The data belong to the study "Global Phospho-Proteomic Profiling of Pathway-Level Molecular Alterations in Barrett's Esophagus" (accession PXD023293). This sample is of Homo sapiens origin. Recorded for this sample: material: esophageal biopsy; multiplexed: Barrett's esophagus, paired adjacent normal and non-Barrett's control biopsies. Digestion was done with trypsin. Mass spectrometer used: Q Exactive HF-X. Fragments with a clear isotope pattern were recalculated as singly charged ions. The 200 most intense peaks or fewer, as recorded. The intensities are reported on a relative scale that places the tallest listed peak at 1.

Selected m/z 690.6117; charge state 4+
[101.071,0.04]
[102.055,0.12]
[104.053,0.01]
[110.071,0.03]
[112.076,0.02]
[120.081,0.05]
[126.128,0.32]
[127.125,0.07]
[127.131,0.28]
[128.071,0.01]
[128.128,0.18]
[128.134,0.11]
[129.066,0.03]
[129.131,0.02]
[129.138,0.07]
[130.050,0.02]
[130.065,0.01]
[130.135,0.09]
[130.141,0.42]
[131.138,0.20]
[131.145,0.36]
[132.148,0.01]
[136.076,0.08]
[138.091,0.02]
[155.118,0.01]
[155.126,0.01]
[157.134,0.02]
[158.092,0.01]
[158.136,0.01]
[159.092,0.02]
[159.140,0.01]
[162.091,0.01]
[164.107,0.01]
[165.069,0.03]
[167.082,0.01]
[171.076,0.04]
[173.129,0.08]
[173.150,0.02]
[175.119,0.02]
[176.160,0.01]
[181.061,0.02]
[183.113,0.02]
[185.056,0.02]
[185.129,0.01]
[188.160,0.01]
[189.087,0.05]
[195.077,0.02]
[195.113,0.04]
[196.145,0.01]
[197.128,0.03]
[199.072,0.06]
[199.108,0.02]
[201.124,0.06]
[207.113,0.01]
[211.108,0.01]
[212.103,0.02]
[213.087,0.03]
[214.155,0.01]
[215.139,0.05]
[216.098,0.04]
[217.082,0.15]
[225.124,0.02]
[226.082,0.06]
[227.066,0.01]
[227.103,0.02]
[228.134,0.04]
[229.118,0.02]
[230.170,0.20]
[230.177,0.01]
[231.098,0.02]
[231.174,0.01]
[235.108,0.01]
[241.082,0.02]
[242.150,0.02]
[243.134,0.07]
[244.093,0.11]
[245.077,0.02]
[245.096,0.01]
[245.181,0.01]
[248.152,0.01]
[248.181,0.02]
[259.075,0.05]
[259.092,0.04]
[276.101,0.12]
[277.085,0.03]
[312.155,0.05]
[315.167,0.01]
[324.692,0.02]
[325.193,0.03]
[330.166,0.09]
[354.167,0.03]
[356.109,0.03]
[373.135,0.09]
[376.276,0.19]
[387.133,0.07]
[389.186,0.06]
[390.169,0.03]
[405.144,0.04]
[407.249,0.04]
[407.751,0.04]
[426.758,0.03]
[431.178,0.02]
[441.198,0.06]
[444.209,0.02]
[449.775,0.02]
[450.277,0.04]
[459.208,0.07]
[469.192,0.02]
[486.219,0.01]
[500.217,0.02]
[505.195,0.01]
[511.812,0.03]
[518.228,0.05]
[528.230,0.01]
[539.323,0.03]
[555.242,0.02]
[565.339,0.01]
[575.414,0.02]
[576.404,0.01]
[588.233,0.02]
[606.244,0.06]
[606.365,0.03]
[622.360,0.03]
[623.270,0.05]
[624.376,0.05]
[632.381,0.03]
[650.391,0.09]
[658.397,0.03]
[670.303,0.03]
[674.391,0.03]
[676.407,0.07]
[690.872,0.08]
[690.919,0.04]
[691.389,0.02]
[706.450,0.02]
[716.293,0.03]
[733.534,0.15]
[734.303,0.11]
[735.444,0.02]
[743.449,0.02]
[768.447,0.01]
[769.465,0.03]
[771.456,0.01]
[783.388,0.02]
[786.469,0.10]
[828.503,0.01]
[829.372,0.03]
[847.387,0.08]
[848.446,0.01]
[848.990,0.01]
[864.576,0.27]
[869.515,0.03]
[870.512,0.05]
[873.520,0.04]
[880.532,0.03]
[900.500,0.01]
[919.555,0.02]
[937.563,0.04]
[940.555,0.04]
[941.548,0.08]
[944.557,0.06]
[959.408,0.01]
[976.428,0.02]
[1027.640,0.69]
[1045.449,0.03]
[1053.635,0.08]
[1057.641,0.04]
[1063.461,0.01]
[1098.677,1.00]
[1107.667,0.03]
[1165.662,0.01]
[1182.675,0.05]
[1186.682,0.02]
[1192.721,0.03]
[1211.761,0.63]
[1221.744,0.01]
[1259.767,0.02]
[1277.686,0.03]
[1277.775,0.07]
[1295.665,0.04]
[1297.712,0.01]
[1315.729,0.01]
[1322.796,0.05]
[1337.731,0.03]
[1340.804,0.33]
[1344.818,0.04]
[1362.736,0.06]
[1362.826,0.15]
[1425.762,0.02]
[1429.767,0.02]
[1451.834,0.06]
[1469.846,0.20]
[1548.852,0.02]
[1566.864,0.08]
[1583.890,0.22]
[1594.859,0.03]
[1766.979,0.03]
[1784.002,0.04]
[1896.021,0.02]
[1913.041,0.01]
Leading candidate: TDLEM(+15.99)QIESLNEELAYMK(+229.16)K(+229.16), secure, 99%
PTMs: oxidation on M5, a TMT 6/10/11-plex tag on K18 and a TMT 6/10/11-plex tag on K19 | Chemical formula: C114[13C]8H201N25[15N]2O40S2 | Monoisotopic mass: 2758.4175 Da | Cleavages seen: 17 of 18 | Observed mass: 2758.418 Da
Fragment ions: Imm-Q (101.071) | Imm-E (102.055) | Imm-M (104.053) | tag reporter (126.128) | tag reporter (127.125) | tag reporter (127.131) | tag reporter (128.128) | tag reporter (128.134) | tag reporter (129.131) | tag reporter (129.138) | tag reporter (130.135) | tag reporter (130.141) | tag reporter (131.138) | tag reporter (131.145) | tag reporter M+1 (132.148) | Imm-Y (136.076) | internal-LA-CO (157.134) | internal-SL-CO (173.129) | internal-SL-H2O (183.113) | internal-LA (185.129) | a2 (189.087) | b2-H2O (199.072) | internal-SL (201.124) | internal-AY-CO (207.113) | internal-QI-CO (214.155) | internal-LE-CO (215.139) | internal-NE-CO (216.098) | b2 (217.082) | internal-LE-H2O (225.124) | internal-NE-H2O (226.082) | internal-LN (228.134) | internal-DL (229.118) | whole tag (230.170) | internal-EE-CO (231.098) | whole tag M+1 (231.174) | internal-AY (235.108) | internal-EE-H2O (241.082) | internal-QI (242.150) | internal-LE (243.134) | internal-NE (244.093) | internal-NE M+1 (245.096) | y2^3 (245.181) | internal-EM(+15.99)-H2O (259.075) | internal-EE (259.092) | internal-M(+15.99)Q (276.101) | internal-EM(+15.99) (277.085) | b3-H2O (312.155) | internal-SLN (315.167) | b3 (330.166) | internal-NEE (373.135) | y1 (376.276) | internal-EM(+15.99)Q-H2O (387.133) | internal-M(+15.99)QI (389.186) | internal-LEM(+15.99) (390.169) | internal-EM(+15.99)Q (405.144) | b4-H2O (441.198) | internal-ESLN (444.209) | b4 (459.208) | internal-LNEE (486.219) | internal-DLEM(+15.99) (505.195) | internal-LEM(+15.99)Q (518.228) | b5-H2O (588.233) | b5 (606.244) | b6-CH4SO (670.303) | b6-H2O (716.293) | y2 (733.534) | b6 (734.303) | b7-CH4SO (783.388) | b7-H2O (829.372) | b7 (847.387) | y10^2 (848.990) | y3 (864.576) | b8-NH3 (959.408) | b8 (976.428) | y4 (1027.640) | b9-H2O (1045.449) | b9 (1063.461) | y5 (1098.677) | y6 (1211.761) | y7-H2O (1322.796) | y7 (1340.804) | y8-H2O (1451.834) | y8 (1469.846) | y9-NH3 (1566.864) | y9 (1583.890) | y11-NH3 (1766.979) | y11 (1784.002) | y12-NH3 (1896.021) | y12 (1913.041)